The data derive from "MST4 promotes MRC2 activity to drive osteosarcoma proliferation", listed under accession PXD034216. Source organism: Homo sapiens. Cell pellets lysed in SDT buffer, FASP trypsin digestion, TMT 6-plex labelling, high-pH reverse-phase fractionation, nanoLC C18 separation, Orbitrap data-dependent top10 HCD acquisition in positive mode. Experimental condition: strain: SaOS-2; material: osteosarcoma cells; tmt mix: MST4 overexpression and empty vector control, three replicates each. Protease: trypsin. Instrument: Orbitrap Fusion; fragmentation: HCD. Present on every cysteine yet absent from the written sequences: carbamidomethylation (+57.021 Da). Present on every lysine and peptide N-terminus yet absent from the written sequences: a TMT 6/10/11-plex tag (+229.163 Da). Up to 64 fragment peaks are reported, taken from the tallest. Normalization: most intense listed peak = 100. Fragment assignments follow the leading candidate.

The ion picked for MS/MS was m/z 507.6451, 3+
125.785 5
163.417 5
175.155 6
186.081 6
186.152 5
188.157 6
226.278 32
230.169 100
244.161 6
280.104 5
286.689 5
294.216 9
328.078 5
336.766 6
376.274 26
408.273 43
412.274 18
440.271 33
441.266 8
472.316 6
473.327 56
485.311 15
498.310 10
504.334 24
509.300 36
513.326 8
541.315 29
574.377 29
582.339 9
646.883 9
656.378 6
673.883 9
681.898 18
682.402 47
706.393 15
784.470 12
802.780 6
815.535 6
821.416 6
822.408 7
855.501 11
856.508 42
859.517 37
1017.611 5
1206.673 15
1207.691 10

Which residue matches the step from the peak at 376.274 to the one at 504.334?
With a residue mass of 128.059, glutamine (Q) matches the gap of 128.060.

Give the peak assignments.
{"y1": 376.274, "y2": 504.334, "y4": 706.393, "y5": 821.416, "b1++": 294.216, "b3": 815.535, "b3++": 408.273, "b5++": 509.300, "whole tag": 230.169}

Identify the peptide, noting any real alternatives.
KLDSDQK
P(correct): 0.98